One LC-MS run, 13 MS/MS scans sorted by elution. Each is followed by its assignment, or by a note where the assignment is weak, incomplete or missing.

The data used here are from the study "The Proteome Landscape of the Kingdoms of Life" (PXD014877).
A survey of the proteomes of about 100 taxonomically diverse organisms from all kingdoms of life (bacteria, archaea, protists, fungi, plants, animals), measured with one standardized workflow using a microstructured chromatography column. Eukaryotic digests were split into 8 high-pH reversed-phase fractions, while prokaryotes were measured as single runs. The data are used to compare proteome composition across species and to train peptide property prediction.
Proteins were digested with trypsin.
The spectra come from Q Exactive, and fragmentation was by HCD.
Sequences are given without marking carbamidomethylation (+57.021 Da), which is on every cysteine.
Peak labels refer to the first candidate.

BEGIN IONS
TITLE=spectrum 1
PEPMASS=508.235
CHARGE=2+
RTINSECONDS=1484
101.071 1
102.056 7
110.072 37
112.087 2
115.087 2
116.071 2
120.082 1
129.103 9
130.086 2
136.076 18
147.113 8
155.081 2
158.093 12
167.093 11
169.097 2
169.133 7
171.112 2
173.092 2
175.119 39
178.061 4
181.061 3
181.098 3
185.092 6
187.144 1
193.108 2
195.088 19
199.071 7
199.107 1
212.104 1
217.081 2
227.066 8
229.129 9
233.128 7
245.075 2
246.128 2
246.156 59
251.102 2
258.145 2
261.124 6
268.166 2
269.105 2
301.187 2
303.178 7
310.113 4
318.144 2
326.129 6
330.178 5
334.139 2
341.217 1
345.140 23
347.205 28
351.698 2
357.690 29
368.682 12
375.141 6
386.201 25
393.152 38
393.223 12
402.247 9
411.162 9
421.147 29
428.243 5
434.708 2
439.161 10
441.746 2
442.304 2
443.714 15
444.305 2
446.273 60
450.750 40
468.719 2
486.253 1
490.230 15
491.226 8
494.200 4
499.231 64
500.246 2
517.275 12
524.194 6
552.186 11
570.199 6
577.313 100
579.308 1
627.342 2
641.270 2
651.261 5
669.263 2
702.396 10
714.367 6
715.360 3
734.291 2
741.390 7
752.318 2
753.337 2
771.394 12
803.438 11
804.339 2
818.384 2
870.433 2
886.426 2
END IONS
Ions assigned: 175.119: y1 +R; 246.156: y2 +A; 347.205: y3 +T; 446.273: y4 +V; 577.313: y5 +M; 714.367: y6 +H; 357.690: y6++; 771.394: y7 +G; 386.201: y7++; 886.426: y8 +D; 443.714: y8++; 245.075: b2 +ED; 439.161: b4 +GH; 570.199: b5 +M; 669.263: b6 +V; 158.093: y1-NH3; 229.129: y2-NH3; 330.178: y3-NH3; 434.708: y8-H2O++; 227.066: b2-H2O; 421.147: b4-H2O; 552.186: b5-H2O; 651.261: b6-H2O; 326.129: b6-H2O++; 102.056: a1; 217.081: a2; 411.162: a4; 641.270: a6; 499.231: p-H2O++; 155.081: internal-TA-H2O; 167.093: internal-GH-CO; 173.092: internal-TA; 195.088: internal-GH; 269.105: internal-HM; 310.113: internal-DGH; 110.072: immonium H; 112.087: immonium R-NH3
Leading candidate: EDGHMVTAR (99%)
Mods: none; Formula: C40H66N14O15S; Order not shown by the fragments: none

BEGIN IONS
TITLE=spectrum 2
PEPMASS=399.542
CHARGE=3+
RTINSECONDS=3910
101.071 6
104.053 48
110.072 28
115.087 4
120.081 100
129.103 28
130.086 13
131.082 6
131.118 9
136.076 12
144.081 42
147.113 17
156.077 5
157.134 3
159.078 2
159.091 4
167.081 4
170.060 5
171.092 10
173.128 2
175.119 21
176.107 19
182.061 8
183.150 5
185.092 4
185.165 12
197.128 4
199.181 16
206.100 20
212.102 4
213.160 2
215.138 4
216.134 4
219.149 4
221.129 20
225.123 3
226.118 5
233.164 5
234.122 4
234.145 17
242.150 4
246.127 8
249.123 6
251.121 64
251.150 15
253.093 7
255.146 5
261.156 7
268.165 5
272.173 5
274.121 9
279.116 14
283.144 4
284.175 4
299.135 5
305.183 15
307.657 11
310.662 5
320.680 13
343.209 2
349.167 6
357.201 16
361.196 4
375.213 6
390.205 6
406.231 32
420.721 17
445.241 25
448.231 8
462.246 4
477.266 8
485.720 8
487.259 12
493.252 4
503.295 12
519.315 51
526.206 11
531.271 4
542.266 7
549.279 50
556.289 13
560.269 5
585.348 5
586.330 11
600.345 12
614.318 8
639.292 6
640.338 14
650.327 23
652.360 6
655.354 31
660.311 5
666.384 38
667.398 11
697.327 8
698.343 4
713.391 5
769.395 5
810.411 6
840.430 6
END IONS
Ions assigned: 147.113: y1 +K; 261.156: y2 +N; 131.082: y2++; 445.241: y4 +PS; 560.269: y5 +D; 697.327: y6 +H; 349.167: y6++; 810.411: y7 +L; 485.720: y8++ +C; 542.266: y9++ +L; 129.103: y1-H2O; 130.086: y1-NH3; 199.181: a2; 110.072: immonium H
Leading candidate: LLCLHDPSNK (90%)
Mods: only the fixed ones; Formula: C51H85N15O16S; Order not shown by the fragments: P7-S8

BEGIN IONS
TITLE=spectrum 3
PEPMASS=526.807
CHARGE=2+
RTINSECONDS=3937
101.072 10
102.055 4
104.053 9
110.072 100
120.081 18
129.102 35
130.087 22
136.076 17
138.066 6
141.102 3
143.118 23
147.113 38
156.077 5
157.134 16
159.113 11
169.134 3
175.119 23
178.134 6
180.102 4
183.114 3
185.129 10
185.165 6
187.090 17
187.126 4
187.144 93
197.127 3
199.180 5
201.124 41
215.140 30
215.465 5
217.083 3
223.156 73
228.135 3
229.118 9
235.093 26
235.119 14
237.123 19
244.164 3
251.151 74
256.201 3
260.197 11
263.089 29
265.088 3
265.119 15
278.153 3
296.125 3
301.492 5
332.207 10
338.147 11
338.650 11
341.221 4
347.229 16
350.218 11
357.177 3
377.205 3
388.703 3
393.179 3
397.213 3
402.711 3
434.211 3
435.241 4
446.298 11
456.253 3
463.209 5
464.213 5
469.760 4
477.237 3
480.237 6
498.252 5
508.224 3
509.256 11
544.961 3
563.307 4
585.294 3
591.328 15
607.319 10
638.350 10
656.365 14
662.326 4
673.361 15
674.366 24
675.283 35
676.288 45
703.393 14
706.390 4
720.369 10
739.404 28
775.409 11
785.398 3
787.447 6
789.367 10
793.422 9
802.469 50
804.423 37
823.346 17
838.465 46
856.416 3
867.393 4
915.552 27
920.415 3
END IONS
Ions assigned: 147.113: y1 +K; 260.197: y2 +L; 347.229: y3 +S; 446.298: y4 +V; 703.393: y6 +QE; 802.469: y7 +V; 915.552: y8 +L; 251.151: b2 +HL; 350.218: b3 +V; 607.319: b5 +QE; 706.390: b6 +V; 793.422: b7 +S; 397.213: b7++; 129.102: y1-H2O; 130.087: y1-NH3; 215.140: y4-NH3++; 332.207: b3-H2O; 775.409: b7-H2O; 388.703: b7-NH3++; 223.156: a2; 341.221: internal-LVQ; 357.177: internal-VQE; 101.072: immonium Q; 102.055: immonium E; 110.072: immonium H
Leading candidate: HLVQEVSLK (99%)
Mods: none; Formula: C47H81N13O14; Source protein: Multifunctional protein CAD (CAD, A0A8V0Y085); Order not shown by the fragments: Q4-E5

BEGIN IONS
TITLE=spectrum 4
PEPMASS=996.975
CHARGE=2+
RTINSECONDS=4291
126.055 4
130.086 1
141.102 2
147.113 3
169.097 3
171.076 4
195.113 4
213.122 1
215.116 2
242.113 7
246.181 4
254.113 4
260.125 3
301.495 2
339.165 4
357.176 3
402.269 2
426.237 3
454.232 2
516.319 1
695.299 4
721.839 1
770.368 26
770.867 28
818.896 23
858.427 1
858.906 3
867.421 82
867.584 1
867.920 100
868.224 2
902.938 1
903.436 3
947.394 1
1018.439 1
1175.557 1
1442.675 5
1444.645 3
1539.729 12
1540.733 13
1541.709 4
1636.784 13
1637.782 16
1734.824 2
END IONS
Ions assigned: 147.113: y1 +K; 246.181: y2 +V; 402.269: y4 +GV; 516.319: y5 +N; 1442.675: y14; 721.839: y14++; 1539.729: y15 +P; 770.368: y15++; 1636.784: y16 +P; 818.896: y16++; 867.421: y17++ +P; 902.938: y18++ +A; 260.125: b3 +TSA; 357.176: b4 +P; 454.232: b5 +P; 130.086: y1-NH3; 858.906: y17-NH3++; 171.076: b2-H2O; 242.113: b3-H2O; 339.165: b4-H2O; 426.237: a5; 141.102: internal-AP-CO; 169.097: internal-AP; 195.113: internal-PP; 770.867: y15++ isotope; 867.920: y17++ isotope; 1540.733: y15 isotope; 1637.782: y16 isotope
Leading candidate: TSAPPPPGNEEEAAENGVVK (90%)
Mods: none; Formula: C84H133N23O33; Order not shown by the fragments: T1-S2, P7-E15, G17-V18

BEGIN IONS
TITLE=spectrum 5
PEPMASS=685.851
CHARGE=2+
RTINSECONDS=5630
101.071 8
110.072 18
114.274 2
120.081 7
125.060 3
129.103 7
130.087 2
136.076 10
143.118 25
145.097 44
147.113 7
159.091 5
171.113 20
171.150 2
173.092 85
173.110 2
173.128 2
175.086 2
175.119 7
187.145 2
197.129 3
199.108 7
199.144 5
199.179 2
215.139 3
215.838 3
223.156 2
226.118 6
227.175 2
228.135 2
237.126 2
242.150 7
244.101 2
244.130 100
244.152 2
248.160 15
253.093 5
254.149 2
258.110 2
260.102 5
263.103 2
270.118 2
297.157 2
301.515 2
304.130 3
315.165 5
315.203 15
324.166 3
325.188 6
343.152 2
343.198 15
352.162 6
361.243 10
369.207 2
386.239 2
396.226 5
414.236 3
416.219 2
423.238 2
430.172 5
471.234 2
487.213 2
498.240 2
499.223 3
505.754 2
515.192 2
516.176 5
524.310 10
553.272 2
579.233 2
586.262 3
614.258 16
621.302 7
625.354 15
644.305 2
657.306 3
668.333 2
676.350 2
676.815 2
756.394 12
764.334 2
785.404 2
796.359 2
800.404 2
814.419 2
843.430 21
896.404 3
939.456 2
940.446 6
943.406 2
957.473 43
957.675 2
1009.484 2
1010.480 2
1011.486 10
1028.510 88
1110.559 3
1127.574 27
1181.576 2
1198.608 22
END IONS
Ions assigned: 147.113: y1 +K; 248.160: y2 +T; 361.243: y3 +L; 524.310: y4 +Y; 625.354: y5 +T; 756.394: y6 +M; 843.430: y7 +S; 957.473: y8 +N; 1028.510: y9 +A; 1127.574: y10 +V; 1198.608: y11 +A; 173.092: b2 +TA; 244.130: b3 +A; 343.198: b4 +V; 414.236: b5 +A; 129.103: y1-H2O; 130.087: y1-NH3; 939.456: y8-H2O; 940.446: y8-NH3; 1011.486: y9-NH3; 505.754: y9-H2O++; 1110.559: y10-NH3; 1181.576: y11-NH3; 226.118: b3-H2O; 325.188: b4-H2O; 396.226: b5-H2O; 145.097: a2; 315.203: a4; 386.239: a5; 143.118: internal-AV-CO; 171.113: internal-AV; 187.145: internal-LT-CO; 197.129: internal-LT-H2O; 215.139: internal-LT; 242.150: internal-AAV; 136.076: immonium Y
Leading candidate: TAAVANSMTYLTK (99%)
Mods: none; Formula: C59H99N15O20S; Source protein: UDP-glucose ceramide glucosyltransferase-like 1 (UGGT1, A0A8V1A016); Order not shown by the fragments: T1-A2

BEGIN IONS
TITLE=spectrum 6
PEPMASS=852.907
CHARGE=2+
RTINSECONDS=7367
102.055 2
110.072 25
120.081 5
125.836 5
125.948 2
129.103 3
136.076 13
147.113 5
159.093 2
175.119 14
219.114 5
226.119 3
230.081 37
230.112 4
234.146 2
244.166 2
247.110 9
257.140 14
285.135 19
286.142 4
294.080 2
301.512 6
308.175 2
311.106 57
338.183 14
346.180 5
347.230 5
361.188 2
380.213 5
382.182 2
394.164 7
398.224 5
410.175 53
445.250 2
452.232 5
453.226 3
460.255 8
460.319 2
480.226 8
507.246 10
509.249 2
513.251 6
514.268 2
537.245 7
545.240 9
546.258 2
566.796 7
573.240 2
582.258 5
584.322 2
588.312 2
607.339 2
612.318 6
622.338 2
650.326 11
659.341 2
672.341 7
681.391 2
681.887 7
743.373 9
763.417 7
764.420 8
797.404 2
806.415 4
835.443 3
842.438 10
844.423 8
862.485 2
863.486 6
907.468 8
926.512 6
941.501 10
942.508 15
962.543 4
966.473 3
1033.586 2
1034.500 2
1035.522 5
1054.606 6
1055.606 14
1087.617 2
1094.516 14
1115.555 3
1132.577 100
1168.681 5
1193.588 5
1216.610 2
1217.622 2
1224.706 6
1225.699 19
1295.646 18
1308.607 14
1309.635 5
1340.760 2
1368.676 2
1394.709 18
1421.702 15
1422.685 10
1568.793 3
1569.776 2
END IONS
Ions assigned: 175.119: y1 +R; 361.188: y3 +AD; 588.312: y5 +LN; 659.341: y6 +A; 806.415: y7 +F; 907.468: y8 +T; 1035.522: y9 +Q; 1132.577: y10 +P; 566.796: y10++; 1295.646: y11 +Y; 1394.709: y12 +V; 311.106: b2 +YM[Oxidation]; 410.175: b3 +V; 573.240: b4 +Y; 1115.555: y10-NH3; 247.110: b2-CH4SO; 382.182: a3; 545.240: a4; 120.081: immonium F; 136.076: immonium Y
Leading candidate: YM[Oxidation]VYPQTFALNADR (99%)
Mods: oxidation on M2; Formula: C77H113N19O23S; Order not shown by the fragments: Y1-M2, L10-N11, A12-D13

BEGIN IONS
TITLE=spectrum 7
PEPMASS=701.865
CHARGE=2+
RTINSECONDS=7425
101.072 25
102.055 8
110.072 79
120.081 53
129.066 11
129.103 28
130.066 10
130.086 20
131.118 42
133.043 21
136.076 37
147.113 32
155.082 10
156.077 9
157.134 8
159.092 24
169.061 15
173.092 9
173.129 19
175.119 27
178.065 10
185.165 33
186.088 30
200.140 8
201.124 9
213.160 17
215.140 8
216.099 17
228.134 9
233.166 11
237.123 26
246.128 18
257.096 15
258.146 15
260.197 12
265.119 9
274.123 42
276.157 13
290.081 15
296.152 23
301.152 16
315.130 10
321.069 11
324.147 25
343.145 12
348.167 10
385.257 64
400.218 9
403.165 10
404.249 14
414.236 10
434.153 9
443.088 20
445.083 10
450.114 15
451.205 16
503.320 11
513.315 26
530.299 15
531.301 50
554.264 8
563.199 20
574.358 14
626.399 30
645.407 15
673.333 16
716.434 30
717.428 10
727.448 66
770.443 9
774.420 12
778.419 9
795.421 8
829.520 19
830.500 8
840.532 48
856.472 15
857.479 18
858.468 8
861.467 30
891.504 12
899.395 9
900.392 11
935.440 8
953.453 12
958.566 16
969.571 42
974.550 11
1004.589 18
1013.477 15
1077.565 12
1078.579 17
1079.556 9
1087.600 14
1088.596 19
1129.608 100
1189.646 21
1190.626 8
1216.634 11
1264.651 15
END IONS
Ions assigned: 175.119: y1 +R; 385.257: y3 +PL; 513.315: y4 +Q; 626.399: y5 +L; 727.448: y6 +T; 840.532: y7 +L; 969.571: y8 +E; 1129.608: y9 +C; 274.123: b2 +LC; 434.153: b3 +C; 563.199: b4 +E; 246.128: a2; 403.165: internal-CEL; 450.114: internal-CCE; 101.072: immonium Q; 102.055: immonium E; 133.043: immonium C(cam)
Leading candidate: LCCELTLQPLR (99%)
Mods: only the fixed ones; Formula: C59H103N17O18S2; Source protein: Uroporphyrinogen decarboxylase (UROD, A0A8V1AC82); Order not shown by the fragments: L1-C2, P9-L10

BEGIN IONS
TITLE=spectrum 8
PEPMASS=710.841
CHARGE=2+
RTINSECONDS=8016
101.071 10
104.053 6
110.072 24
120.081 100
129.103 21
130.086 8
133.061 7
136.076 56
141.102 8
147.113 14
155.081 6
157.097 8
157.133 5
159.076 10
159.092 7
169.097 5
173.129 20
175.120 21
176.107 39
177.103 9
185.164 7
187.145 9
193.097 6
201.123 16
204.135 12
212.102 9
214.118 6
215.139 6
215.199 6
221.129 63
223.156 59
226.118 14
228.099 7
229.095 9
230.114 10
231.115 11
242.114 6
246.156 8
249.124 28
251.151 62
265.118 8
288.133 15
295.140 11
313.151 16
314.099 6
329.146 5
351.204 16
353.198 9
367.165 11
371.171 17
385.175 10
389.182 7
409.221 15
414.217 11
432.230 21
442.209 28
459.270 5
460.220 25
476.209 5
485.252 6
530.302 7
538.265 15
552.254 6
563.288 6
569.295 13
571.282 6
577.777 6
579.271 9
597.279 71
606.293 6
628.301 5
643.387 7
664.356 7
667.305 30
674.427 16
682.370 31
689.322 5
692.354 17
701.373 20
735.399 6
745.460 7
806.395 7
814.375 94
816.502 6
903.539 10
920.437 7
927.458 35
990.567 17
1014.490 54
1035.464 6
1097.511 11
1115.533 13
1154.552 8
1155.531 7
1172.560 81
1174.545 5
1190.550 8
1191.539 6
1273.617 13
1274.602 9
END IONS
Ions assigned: 175.120: y1 +R; 246.156: y2 +A; 409.221: y3 +Y; 538.265: y4 +E; 667.305: y5 +E; 814.375: y6 +F; 927.458: y7 +I; 1014.490: y8 +S; 1115.533: y9 +T; 1172.560: y10 +G; 1273.617: y11 +T; 249.124: b2 +FT; 1154.552: y10-H2O; 1155.531: y10-NH3; 577.777: y10-H2O++; 628.301: y11-H2O++; 231.115: b2-H2O; 288.133: b3-H2O; 389.182: b4-H2O; 221.129: a2; 159.076: internal-TG; 173.129: internal-SI-CO; 201.123: internal-SI; 120.081: immonium F; 136.076: immonium Y
Leading candidate: FTGTSIFEEYAR (99%)
Mods: none; Formula: C65H93N15O21; Source protein: alpha-1,2-Mannosidase (EDEM3, A0A8V0YJ07); Order not shown by the fragments: none
Probably mixed in: QDSVSSAAPLLFGK (2+, m/z 710.38): 147.113: y1; 204.135: y2; 351.204: y3; 674.427: y6; 745.460: y7; 816.502: y8; 990.567: y10

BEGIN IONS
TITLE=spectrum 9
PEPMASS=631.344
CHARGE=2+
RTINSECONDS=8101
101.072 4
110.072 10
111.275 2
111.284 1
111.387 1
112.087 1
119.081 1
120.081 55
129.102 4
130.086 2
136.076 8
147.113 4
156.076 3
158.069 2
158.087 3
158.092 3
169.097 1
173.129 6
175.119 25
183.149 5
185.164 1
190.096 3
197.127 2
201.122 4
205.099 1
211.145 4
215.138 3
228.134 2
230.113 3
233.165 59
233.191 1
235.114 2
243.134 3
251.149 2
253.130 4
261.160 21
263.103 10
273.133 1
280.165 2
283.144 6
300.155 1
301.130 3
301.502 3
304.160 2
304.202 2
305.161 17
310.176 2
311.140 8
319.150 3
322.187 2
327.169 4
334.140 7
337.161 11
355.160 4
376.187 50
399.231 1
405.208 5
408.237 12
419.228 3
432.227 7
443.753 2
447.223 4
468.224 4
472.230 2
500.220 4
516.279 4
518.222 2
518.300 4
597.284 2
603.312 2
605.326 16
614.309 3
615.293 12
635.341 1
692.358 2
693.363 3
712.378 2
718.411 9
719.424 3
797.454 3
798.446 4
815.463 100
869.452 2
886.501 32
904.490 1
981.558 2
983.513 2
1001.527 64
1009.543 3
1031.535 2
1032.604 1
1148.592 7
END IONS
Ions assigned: 175.119: y1 +R; 304.160: y2 +E; 405.208: y3 +T; 605.326: y5 +SI; 718.411: y6 +L; 815.463: y7 +P; 408.237: y7++; 886.501: y8 +A; 443.753: y8++; 1001.527: y9 +D; 1148.592: y10 +F; 261.160: b2 +LF; 376.187: b3 +D; 447.223: b4 +A; 158.092: y1-NH3; 797.454: y7-H2O; 399.231: y7-H2O++; 983.513: y9-H2O; 233.165: a2; 419.228: a4; 169.097: internal-AP; 173.129: internal-LS-CO; 183.149: internal-PL-CO; 197.127: internal-IT-H2O; 201.122: internal-LS; 211.145: internal-PL; 215.138: internal-IT; 263.103: internal-FD; 334.140: internal-FDA; 112.087: immonium R-NH3; 120.081: immonium F
Leading candidate: LFDAPLSITER (99%)
Mods: none; Formula: C57H92N14O18; Source protein: WASH complex subunit 1 (WASHC1, Q5ZKA6); Order not shown by the fragments: S7-I8

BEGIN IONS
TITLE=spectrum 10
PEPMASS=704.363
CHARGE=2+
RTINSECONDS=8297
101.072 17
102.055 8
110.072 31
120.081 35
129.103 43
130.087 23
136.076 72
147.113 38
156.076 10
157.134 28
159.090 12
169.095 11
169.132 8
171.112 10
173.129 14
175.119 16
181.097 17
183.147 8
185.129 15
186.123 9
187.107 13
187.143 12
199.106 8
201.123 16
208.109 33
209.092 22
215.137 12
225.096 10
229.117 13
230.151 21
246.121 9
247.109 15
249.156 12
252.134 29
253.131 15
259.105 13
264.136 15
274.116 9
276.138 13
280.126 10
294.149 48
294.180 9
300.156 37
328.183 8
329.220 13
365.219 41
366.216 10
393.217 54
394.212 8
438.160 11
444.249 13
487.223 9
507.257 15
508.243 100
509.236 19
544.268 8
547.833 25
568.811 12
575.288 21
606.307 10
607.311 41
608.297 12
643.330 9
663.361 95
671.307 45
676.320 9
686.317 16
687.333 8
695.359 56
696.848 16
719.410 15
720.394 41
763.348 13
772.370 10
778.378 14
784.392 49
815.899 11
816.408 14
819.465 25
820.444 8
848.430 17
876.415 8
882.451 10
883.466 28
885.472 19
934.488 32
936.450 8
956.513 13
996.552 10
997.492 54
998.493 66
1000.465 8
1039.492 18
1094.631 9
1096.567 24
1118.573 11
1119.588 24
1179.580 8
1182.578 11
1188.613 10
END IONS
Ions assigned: 147.113: y1 +K; 294.149: y2 +M[Oxidation]; 393.217: y3 +V; 508.243: y4 +D; 671.307: y5 +Y; 784.392: y6 +L; 883.466: y7 +V; 998.493: y8 +D; 129.103: y1-H2O; 130.087: y1-NH3; 230.151: y2-CH4SO; 276.138: y2-H2O; 329.220: y3-CH4SO; 444.249: y4-CH4SO; 819.465: y7-CH4SO; 934.488: y8-CH4SO; 208.109: b2-H2O; 209.092: b2-NH3; 507.257: b5-H2O; 607.311: b6-NH3; 719.410: b7-H2O; 720.394: b7-NH3; 997.492: b9-H2O; 1096.567: b10-H2O; 101.072: a1; 695.359: p-H2O++; 157.134: internal-AL-CO; 169.095: internal-PA; 185.129: internal-AL; 201.123: internal-LD-CO; 229.117: internal-LD; 247.109: internal-VM[Oxidation]; 300.156: internal-ALD; 136.076: immonium Y
Leading candidate: QPALDVLYDVM[Oxidation]K (99%)
Mods: oxidation on M11; Formula: C63H102N14O20S; Order not shown by the fragments: Q1-L4

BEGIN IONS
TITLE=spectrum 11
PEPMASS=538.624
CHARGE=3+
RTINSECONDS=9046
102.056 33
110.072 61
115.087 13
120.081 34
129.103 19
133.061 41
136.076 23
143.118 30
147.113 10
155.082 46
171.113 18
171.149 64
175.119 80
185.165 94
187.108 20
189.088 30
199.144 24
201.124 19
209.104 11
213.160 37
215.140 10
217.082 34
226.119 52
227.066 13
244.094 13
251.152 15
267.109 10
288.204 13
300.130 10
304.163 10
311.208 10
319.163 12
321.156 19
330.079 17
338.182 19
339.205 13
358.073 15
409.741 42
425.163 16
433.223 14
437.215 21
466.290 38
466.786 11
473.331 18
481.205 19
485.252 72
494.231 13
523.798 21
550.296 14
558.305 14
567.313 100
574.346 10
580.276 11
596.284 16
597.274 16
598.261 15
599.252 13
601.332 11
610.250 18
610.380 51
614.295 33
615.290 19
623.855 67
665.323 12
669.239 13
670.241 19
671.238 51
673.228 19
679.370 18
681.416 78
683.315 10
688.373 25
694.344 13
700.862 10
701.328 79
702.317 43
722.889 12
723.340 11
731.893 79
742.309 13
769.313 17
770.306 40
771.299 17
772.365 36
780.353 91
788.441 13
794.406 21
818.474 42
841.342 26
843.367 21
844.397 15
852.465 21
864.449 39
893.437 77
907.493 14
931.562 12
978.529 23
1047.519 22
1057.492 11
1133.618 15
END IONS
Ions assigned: 147.113: y1 +K; 574.346: y5; 129.103: y1-H2O; 102.056: immonium E
Leading candidate: LNVEDVPCIVTLNK (50%)

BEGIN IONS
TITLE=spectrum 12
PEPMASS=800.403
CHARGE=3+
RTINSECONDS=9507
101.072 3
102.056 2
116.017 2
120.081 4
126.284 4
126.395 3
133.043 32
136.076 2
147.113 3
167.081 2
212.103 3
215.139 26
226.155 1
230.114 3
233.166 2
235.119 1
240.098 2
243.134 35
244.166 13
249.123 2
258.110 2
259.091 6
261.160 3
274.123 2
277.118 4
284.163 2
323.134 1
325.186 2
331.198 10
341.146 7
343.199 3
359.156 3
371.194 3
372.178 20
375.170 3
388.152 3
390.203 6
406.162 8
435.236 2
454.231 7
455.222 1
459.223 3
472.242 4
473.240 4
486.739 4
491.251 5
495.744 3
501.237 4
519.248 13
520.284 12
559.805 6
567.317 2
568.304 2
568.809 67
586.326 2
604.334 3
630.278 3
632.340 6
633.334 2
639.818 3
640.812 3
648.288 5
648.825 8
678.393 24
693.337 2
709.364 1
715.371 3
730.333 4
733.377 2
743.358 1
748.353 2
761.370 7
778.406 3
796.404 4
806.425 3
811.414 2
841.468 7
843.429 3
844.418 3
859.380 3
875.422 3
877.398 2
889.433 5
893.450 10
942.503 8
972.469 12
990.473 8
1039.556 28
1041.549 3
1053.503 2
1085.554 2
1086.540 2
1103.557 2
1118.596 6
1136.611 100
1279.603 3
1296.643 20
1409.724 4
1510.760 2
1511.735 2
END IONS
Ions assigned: 147.113: y1 +K; 244.166: y2 +P; 331.198: y3 +S; 678.393: y6 +PHL; 841.468: y7 +Y; 942.503: y8 +T; 1039.556: y9 +P; 520.284: y9++; 1136.611: y10 +P; 568.809: y10++; 1296.643: y11 +C; 648.825: y11++; 1409.724: y12 +L; 1510.760: y13 +T; 243.134: b2 +IE; 372.178: b3 +E; 519.248: b4 +F; 761.370: b6 +LE; 889.433: b7 +Q; 990.473: b8 +T; 1103.557: b9 +L; 226.155: y2-H2O; 1118.596: y10-H2O; 559.805: y10-H2O++; 1279.603: y11-NH3; 639.818: y11-H2O++; 811.414: y14-NH3++; 501.237: b4-H2O; 743.358: b6-H2O; 972.469: b8-H2O; 1085.554: b9-H2O; 1086.540: b9-NH3; 215.139: a2; 491.251: a4; 733.377: a6; 212.103: internal-QT-H2O; 230.114: internal-QT; 233.166: internal-FL-CO; 235.119: internal-PH; 240.098: internal-EQ-H2O; 249.123: internal-EF-CO; 258.110: internal-EQ; 259.091: internal-EE; 261.160: internal-FL; 274.123: internal-LC; 277.118: internal-EF; 325.186: internal-QTL-H2O; 341.146: internal-EQT-H2O; 343.199: internal-QTL; 359.156: internal-EQT; 371.194: internal-LEQ; 375.170: internal-TLC; 388.152: internal-EEF-H2O; 390.203: internal-EFL; 406.162: internal-EEF; 435.236: internal-PHLS; 459.223: internal-PPTY; 472.242: internal-LEQT; 693.337: internal-PPTYPH; 709.364: internal-PTYPHL; 101.072: immonium Q; 102.056: immonium E; 120.081: immonium F; 133.043: immonium C(cam); 136.076: immonium Y
Leading candidate: IEEFLEQTLCPPTYPHLSPK (99%)
Mods: only the fixed ones; Formula: C110H167N25O33S; Order not shown by the fragments: I1-E2, L5-E6, P15-L17

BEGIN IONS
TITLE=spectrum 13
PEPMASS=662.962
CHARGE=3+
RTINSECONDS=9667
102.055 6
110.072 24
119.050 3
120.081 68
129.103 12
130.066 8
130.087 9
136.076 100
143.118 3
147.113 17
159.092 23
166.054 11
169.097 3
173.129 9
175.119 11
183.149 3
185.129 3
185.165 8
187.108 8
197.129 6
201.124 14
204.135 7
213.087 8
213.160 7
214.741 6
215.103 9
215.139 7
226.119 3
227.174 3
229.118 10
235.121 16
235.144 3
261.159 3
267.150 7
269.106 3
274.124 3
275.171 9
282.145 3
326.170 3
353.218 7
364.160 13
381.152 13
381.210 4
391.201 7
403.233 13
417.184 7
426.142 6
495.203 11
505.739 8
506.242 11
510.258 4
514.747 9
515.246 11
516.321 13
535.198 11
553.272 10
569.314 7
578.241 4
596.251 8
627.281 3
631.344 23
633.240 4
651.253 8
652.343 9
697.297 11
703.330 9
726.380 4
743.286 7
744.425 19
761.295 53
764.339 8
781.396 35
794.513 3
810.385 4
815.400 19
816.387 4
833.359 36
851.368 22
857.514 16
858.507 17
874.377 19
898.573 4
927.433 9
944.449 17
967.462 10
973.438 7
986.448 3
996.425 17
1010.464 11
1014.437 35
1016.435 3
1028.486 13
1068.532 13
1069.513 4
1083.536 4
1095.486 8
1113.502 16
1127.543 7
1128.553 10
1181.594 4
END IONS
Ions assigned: 166.054: y1 +M[Oxidation]; 535.198: y4 +HMT; 761.295: y6 +PE; 381.152: y6++; 874.377: y7 +L; 973.438: y8 +V; 235.121: b2 +HP; 651.253: b5 +WDD; 764.339: b6 +I; 851.368: b7 +S; 1014.437: b8 +Y; 1113.502: b9 +V; 697.297: y6-CH4SO; 743.286: y6-H2O; 810.385: y7-CH4SO; 633.240: b5-H2O; 833.359: b7-H2O; 417.184: b7-H2O++; 996.425: b8-H2O; 1095.486: b9-H2O; 364.160: internal-PEH; 495.203: internal-PEHM; 596.251: internal-PEHMT; 627.281: internal-PWDDI; 102.055: immonium E; 110.072: immonium H; 136.076: immonium Y; 159.092: immonium W
Leading candidate: HPWDDISYVLPEHMTM[Oxidation] (50%); or HPWDDISYVLPEHM[Oxidation]TM (45%)